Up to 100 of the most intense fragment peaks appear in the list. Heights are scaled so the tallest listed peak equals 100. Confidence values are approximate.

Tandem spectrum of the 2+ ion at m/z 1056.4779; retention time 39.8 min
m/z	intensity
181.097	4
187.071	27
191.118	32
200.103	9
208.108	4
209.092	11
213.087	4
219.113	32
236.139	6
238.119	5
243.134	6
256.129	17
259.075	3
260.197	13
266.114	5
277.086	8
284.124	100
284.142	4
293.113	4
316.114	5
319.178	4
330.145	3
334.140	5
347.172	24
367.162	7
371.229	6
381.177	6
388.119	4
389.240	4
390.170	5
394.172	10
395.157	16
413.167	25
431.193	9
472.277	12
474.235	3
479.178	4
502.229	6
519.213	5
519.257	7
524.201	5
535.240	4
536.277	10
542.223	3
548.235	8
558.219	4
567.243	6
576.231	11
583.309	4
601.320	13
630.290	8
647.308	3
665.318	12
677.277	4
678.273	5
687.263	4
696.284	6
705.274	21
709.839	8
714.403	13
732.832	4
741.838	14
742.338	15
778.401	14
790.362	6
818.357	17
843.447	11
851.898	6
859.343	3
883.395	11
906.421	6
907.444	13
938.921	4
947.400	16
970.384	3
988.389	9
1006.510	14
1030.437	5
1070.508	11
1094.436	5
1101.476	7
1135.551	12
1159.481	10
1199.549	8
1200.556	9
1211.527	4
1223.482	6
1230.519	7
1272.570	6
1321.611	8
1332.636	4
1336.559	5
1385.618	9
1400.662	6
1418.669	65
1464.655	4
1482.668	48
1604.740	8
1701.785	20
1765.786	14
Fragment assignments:
internal-PGE	284.124
y12-CH4SO+	1418.669
y12+	1482.668
b2+	219.113
a2+	191.118
internal-EPGE	413.167
b3+	347.172
internal-PGEEYE	705.274
y15-CH4SO+	1701.785
y12++ iso1	742.338
y12++	741.838
y8-CH4SO+	1006.510
y6+	778.401
y15+	1765.786
y2+	260.197
y5-CH4SO+	601.320
y6-CH4SO+	714.403
y7+	907.444
y5+	665.318
y4-CH4SO+	472.277
y9-CH4SO+	1135.551
y7-CH4SO+	843.447
y8+	1070.508
internal-PGEEY	576.231
y15++	883.395
y4+	536.277
y11+	1385.618
y9+ iso1	1200.556
b6+	630.290
y11-CH4SO+	1321.611
y9+	1199.549
y12-CH4SO++	709.839
y14-CH4SO+	1604.740
internal-PGEPGE	567.243
y3-H2O+	371.229
internal-PGEP	381.177
internal-LEM(ox)	390.170
internal-ELEM(ox)	519.213
internal-PGE-H2O	266.114
internal-GEE	316.114
y3+	389.240
y16-NH3++	938.921
internal-EYEL	535.240
a3+	319.178
y12-H2O+	1464.655
y12-H2O++	732.832
internal-GEEY	479.178
y5-H2O+	647.308
b3-NH3+	330.145
Candidates:
- FAQPGEPGEEYELEM(ox)ELK, probability 0.99
Mods: oxidation on M15 | Precursor error: +0.4 ppm | Explained intensity: 67% | Bond coverage: 12 of 17 | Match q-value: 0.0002 | Source protein: GTPase Obg (obg, Q8KAF0) | Protein's organism: Chlorobaculum tepidum | Observed mass: 2110.941 Da | Order taken from the database: F1-A2, P4-E6, G8-E9, L17-K18

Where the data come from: Source species: Chlorobaculum tepidum TLS. Experimental condition: material: extracellular sulfur globules; time: 40 hours post incubation. The protease here was trypsin. The peptide ions were fragmented by HCD.